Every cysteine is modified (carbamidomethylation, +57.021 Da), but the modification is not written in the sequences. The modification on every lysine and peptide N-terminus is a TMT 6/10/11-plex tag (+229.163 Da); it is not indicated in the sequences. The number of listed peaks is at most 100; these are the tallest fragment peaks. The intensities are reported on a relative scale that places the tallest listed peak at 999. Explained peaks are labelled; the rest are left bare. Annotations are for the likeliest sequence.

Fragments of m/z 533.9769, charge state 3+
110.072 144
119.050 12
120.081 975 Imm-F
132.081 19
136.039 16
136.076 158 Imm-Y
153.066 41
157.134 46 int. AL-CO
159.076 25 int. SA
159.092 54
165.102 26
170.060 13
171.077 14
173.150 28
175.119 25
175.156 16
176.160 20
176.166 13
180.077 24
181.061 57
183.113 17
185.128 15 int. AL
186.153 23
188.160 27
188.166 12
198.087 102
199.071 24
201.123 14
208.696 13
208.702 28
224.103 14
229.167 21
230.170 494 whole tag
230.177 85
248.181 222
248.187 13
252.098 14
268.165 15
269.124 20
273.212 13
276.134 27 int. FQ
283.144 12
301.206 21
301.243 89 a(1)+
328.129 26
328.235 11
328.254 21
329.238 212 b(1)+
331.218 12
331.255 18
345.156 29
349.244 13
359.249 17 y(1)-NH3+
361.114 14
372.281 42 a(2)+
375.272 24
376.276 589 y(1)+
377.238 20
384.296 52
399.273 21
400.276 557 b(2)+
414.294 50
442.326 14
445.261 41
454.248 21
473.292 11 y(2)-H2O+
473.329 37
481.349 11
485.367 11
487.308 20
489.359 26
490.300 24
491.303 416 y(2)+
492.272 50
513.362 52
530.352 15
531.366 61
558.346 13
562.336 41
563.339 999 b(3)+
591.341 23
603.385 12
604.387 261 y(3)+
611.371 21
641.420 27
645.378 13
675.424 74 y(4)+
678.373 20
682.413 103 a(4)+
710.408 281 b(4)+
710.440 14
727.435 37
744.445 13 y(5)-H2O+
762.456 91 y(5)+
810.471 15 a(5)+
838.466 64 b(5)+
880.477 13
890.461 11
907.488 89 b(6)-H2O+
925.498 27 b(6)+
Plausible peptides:
1. VAYFQSALDK, probability 99%
Mods: only the fixed ones
Formula: C69[13C]8H120N14[15N]2O20
Bonds covered: 9 of 9
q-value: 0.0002
From protein: Tyrosine-protein phosphatase non-receptor type 23 (PTPN23, Q9H3S7)
Position in protein: 270-279
Species: Homo sapiens
Order taken from the database: none

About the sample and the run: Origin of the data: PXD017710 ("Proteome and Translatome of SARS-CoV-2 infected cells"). The sample originates from Homo sapiens. The peptides come from proteins digested with trypsin. MS2 spectra: HCD, acquired on Q Exactive HF.